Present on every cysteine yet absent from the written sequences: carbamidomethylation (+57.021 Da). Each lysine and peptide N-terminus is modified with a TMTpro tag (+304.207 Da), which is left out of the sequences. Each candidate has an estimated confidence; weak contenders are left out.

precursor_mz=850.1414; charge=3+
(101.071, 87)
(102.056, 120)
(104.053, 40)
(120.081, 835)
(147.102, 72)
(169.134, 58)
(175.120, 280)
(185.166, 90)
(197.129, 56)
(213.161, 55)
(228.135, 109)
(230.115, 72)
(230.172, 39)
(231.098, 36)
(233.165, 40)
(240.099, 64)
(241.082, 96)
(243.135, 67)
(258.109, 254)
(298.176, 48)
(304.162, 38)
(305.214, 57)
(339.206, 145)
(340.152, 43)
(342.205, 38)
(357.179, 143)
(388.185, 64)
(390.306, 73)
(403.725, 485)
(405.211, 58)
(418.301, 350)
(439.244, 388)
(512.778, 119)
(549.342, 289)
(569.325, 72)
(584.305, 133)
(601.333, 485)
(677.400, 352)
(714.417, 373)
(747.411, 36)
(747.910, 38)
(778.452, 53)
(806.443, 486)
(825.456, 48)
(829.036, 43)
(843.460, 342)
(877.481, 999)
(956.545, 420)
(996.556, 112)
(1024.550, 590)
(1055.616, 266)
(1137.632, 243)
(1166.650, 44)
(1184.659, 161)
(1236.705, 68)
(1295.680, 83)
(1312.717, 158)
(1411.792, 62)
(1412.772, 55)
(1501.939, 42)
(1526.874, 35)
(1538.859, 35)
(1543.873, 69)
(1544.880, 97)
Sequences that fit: {"IMQEAFLVQEVIELPVTER": "99%"}
Mods: only the fixed ones | Chemical formula: C109[13C]7H191N25[15N]2O34S | Calculated monoisotopic mass: 2547.3943 Da | Explained intensity: 82% | Bonds covered: 17 of 18 | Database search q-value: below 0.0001 | Protein match: TBC1 domain family member 10A (Tbc1d10a, P58802) | Protein positions: 341-359 | Order not fixed by the main ion series: P15-V16
Peaks accounted for: b5 877.48 | immonium F 120.08 | b6 1024.55 | b4 806.44 | y5 601.33 | y8 956.55 | y6 714.42 | b3 677.40 | b1 418.30 | y7 843.46 | b2 549.34 | y1 175.12 | y9 1055.62 | QE internal 258.11 | b7 1137.63 | y10 1184.66 | y11 1312.72 | VQE internal 357.18 | y5-NH3 584.31 | immonium E 102.06 | a6 996.56 | VQ internal 228.14 | LV-CO internal 185.17 | immonium Q 101.07 | y11-NH3 1295.68 | a1 390.31 | QE-CO internal 230.12 | b8 1236.71 | IE internal 243.14 | QE-H2O internal 240.10 | y3-NH3 388.19 | y12 1411.79 | y3 405.21 | PV-CO internal 169.13 | intact tag 305.21 | PV internal 197.13 | LV internal 213.16 | a4 778.45 | y7-H2O 825.46 | PVT internal 298.18 | y10-H2O 1166.65 | immonium M 104.05 | EVI internal 342.21 | y2 304.16 | TE internal 231.10

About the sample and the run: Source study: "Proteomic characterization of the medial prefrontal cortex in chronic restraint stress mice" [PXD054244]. The sample material stems from Mus musculus. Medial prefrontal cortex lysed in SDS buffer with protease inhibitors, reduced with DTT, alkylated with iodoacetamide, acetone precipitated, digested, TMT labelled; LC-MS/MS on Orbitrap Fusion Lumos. enzyme=trypsin. Acquisition was done on Orbitrap Fusion Lumos.